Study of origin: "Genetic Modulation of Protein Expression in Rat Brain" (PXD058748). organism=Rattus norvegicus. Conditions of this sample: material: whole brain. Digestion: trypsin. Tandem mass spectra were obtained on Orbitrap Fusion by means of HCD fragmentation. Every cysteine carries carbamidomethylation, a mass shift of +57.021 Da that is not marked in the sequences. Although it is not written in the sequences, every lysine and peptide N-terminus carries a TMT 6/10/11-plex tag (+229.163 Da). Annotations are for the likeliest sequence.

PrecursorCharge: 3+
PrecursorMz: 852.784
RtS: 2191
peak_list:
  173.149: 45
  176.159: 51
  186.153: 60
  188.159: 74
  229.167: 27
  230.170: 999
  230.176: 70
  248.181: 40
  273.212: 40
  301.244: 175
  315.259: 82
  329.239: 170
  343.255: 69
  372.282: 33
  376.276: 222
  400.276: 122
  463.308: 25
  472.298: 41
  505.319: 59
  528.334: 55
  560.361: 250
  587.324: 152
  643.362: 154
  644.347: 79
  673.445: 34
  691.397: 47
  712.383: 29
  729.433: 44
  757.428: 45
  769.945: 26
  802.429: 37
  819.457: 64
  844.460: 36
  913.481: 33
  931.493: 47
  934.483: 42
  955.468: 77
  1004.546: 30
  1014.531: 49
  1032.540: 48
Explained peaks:
  230.170 cleaved tag
  301.244 a1
  329.239 b1
  372.282 a2
  376.276 y1
  400.276 b2
  505.319 y2
  528.334 b3
  643.362 b4
  691.397 y3
  802.429 y4-NH3
  819.457 y4
  934.483 y5
  955.468 b7-CH4SO
Peptide call: VAQDNM(ox)DVFKDQWEK (almost certain)
Modifications: oxidation on M6
Elemental formula: C105[13C]12H181N24[15N]3O34S
Matched intensity: 60%
Cleavages seen: 9 of 14
Protein match: Catenin alpha-2 (Ctnna2, A0ABK0LFY4)
Residues: 490-504
Organism: Rattus norvegicus
Measured neutral mass: 2555.330 Da